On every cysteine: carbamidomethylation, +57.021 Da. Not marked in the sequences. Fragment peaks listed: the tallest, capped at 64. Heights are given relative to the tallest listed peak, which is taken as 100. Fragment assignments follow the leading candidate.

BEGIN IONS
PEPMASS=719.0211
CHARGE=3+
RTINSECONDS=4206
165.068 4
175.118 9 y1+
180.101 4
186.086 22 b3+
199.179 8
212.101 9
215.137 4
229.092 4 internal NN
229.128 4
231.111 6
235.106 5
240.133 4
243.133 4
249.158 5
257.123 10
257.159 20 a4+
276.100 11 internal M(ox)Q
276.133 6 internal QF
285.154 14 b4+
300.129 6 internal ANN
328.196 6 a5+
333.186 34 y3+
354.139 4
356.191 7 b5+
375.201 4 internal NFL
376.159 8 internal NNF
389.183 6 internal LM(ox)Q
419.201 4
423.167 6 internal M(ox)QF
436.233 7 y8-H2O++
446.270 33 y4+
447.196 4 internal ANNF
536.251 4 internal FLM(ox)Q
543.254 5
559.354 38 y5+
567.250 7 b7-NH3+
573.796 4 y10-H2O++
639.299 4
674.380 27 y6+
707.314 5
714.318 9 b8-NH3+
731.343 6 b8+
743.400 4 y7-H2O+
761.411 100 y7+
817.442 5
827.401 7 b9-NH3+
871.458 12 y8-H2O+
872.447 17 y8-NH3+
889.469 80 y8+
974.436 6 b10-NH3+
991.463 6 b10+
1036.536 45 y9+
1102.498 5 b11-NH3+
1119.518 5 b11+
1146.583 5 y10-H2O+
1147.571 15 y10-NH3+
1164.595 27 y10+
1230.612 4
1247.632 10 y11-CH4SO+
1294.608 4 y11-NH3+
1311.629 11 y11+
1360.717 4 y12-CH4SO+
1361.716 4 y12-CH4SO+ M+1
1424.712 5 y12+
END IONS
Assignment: GGAVANNFLM(ox)QFQSDILGTR - 99%
Modified residues: oxidation on M10 | Formula: C93H147N27O30S | Calculated mass: 2154.0528 Da | Bonds covered: 14 of 19 | Neutral mass: 2154.041 Da

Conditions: Protease used: trypsin. Instrument: Orbitrap Fusion Lumos, HCD.